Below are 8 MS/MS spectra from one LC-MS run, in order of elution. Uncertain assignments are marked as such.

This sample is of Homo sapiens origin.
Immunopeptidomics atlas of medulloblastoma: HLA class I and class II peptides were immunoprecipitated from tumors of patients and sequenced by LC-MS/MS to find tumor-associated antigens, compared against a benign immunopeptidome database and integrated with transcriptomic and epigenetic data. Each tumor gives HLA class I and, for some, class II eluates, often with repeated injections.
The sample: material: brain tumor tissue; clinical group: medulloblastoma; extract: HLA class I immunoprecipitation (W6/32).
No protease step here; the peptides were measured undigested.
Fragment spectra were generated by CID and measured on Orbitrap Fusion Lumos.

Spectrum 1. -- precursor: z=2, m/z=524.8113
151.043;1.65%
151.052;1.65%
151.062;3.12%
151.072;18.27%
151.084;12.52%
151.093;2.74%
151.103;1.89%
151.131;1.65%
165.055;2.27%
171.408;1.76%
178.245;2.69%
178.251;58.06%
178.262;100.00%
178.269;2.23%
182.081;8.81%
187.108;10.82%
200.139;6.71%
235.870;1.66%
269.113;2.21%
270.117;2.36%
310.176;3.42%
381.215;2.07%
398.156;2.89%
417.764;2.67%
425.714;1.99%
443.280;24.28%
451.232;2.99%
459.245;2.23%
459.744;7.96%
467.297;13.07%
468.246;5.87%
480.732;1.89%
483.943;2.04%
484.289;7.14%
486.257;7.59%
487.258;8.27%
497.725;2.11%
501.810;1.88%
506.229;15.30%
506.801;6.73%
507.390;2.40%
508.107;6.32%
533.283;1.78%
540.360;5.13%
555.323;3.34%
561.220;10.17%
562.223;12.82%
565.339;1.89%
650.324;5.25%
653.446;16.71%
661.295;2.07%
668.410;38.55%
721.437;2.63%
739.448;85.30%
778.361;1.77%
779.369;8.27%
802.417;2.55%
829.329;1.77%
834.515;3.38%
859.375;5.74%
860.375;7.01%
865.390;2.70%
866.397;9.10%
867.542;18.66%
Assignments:
y1	182.081
y2	310.176
y3	381.215
y5	565.339
y6	721.437
y7	834.515
y7^2+	417.764
y8^2+	467.297
b4	484.289
b5	555.323
b6	668.410
b7	739.448
b8	867.542
a2	187.108
Top hit: DVIRALAKY (prob. 99%)
Mods: none

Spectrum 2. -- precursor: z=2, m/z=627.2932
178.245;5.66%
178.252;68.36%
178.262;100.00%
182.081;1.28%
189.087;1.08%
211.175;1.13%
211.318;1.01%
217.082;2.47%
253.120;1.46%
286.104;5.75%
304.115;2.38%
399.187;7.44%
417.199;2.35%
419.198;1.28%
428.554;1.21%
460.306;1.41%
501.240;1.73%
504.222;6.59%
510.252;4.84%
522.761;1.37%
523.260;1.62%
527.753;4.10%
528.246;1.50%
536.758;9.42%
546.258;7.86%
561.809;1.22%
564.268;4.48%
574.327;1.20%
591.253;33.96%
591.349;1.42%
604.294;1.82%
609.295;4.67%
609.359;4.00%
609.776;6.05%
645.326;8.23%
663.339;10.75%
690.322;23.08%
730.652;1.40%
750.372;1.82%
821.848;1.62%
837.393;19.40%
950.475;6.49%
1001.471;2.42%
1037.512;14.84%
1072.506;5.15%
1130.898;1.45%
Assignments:
y1	182.081
y2	253.120
y4	504.222
y5	591.253
y6	690.322
y7	837.393
y7^2+	419.198
y8	950.475
y9	1037.512
b2	217.082
b3	304.115
b4	417.199
b5	564.268
b6	663.339
b7	750.372
b9	1001.471
b9^2+	501.240
b10	1072.506
b10^2+	536.758
y9-H2O^2+	510.252
b3-H2O	286.104
b4-H2O	399.187
b5-H2O	546.258
b6-H2O	645.326
b10-H2O^2+	527.753
b10-NH3^2+	528.246
a2	189.087
Top hit: SESLFVSNHAY (prob. 99%)
Mods: none

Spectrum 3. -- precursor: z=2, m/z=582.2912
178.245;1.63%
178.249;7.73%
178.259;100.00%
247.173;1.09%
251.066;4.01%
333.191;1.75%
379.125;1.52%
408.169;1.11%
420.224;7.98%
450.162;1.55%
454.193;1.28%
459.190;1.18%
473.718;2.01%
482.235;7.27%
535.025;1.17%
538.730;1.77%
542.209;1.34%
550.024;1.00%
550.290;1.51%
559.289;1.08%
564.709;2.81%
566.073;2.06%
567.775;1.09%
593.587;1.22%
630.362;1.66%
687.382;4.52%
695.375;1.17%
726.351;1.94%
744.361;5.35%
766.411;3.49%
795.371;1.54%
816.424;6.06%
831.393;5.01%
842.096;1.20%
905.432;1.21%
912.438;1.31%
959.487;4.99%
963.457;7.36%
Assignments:
y2	333.191
y3	420.224
y5	630.362
y6	687.382
y7	816.424
y8	963.457
y8^2+	482.235
b7	744.361
b8	831.393
b9	959.487
y8-NH3^2+	473.718
b4-H2O	459.190
b7-H2O	726.351
parent-CH4SO^2+	550.290
Top hit: SIM(ox)EGPLSKW (prob. 99%)
Mods: oxidation on M3

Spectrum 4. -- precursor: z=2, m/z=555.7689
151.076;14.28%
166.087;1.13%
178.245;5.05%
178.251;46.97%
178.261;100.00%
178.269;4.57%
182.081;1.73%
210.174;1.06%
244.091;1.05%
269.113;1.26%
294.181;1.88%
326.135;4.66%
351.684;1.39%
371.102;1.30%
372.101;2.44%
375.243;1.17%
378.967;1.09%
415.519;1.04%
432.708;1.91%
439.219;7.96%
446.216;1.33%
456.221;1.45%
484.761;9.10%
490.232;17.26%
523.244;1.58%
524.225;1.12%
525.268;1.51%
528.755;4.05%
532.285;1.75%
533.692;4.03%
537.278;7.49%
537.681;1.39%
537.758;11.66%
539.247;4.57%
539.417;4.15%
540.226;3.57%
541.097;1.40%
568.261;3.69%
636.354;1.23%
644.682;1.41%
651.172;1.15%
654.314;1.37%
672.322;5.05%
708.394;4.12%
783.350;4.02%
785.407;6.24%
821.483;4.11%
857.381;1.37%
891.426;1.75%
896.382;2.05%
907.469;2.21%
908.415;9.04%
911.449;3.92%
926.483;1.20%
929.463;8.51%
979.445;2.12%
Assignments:
y1	182.081
y2	269.113
y3	326.135
y4	439.219
y5	568.261
y7	783.350
b6	672.322
b7	785.407
b9	929.463
b5-H2O	525.268
b6-H2O	654.314
b9-H2O	911.449
Top hit: EVVNTELGSY (prob. 90%)
Mods: none

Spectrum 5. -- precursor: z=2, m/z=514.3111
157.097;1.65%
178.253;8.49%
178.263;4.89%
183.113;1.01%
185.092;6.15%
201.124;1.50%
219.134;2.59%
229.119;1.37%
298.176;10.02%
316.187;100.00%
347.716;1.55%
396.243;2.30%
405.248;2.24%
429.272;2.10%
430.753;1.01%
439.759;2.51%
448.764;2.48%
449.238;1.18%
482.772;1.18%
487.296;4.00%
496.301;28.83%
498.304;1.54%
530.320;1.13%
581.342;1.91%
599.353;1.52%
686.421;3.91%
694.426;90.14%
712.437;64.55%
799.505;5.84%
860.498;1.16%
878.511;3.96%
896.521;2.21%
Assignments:
y2	219.134
y3	316.187
y4	429.272
y5	530.320
y6	686.421
y7	799.505
b2	229.119
b4	498.304
b5	599.353
b6	712.437
b7^2+	405.248
b8	896.521
b8^2+	448.764
y3-H2O	298.176
b5-H2O	581.342
b6-H2O	694.426
b6-H2O^2+	347.716
b7-H2O^2+	396.243
b8-H2O	878.511
b8-H2O^2+	439.759
a2	201.124
int. PS-CO	157.097
int. PS	185.092
Top hit: EVIRTLPSL (prob. 99%)
Mods: none

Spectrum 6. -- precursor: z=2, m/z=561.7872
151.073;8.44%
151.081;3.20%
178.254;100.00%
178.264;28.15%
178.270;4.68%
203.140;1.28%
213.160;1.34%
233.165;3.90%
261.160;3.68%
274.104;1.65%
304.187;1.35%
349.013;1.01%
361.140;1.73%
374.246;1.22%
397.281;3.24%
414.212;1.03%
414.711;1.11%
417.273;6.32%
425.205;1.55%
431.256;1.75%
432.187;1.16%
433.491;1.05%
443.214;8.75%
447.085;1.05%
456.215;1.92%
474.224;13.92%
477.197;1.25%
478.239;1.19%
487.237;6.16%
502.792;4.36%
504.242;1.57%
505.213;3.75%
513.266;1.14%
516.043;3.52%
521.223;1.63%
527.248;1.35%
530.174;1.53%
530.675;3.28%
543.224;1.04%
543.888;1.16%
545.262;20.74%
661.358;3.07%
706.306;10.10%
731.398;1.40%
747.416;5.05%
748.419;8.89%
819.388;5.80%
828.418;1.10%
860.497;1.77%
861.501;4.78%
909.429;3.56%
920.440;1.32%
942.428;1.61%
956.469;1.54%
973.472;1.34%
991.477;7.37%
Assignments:
y2	203.140
y3	304.187
y4	417.273
y7	731.398
b4	521.223
b6	706.306
b7	819.388
b8	920.440
b9	991.477
b9-H2O	973.472
Top hit: DIYEGQITAL (prob. 45%); else DIYEGQITAI (prob. 45%)
Mass alone cannot separate the I and L versions.

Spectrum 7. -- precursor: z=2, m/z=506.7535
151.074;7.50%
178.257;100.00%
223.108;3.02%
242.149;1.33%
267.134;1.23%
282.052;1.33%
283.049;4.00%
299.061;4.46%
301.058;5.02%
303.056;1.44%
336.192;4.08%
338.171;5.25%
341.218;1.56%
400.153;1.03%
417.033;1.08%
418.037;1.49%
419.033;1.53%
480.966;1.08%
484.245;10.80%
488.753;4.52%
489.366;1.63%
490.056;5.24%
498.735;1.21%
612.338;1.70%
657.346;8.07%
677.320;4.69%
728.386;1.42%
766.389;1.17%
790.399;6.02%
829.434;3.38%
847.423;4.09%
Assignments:
y2	223.108
y3	336.192
b6	677.320
b7	790.399
b8	847.423
Top hit: DGYLEVIGF (prob. 40%); else EVLDGYLGF (prob. 15%); else RYHGYIFG (prob. 10%); else other (prob. 35%)
The evidence is split between these peptides.

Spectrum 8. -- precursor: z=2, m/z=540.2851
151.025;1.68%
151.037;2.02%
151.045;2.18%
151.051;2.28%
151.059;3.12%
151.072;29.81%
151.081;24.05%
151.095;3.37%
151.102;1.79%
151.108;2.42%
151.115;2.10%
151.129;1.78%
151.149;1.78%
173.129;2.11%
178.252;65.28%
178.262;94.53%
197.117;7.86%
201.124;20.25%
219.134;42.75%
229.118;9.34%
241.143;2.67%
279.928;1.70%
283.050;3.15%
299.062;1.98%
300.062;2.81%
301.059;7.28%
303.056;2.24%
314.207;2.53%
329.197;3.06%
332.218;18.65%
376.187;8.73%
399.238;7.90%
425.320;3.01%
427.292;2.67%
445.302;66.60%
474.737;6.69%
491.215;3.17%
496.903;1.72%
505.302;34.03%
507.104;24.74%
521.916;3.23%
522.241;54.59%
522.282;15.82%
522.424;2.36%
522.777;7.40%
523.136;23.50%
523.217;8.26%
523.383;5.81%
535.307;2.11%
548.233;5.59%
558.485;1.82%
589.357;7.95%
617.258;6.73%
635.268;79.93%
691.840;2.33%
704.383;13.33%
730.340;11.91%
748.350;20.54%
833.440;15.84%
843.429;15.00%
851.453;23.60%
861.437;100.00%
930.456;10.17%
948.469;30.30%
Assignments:
y2	219.134
y3	332.218
y4	445.302
y6	589.357
y7	704.383
y8	851.453
b2	229.118
b3	376.187
b4	491.215
b5	548.233
b6	635.268
b7	748.350
b8	861.437
b9	948.469
y3-H2O	314.207
y4-H2O	427.292
y8-H2O	833.440
b6-H2O	617.258
b7-H2O	730.340
b8-H2O	843.429
b9-H2O	930.456
a2	201.124
Top hit: DIFDGSILSL (prob. 99%)
Mods: none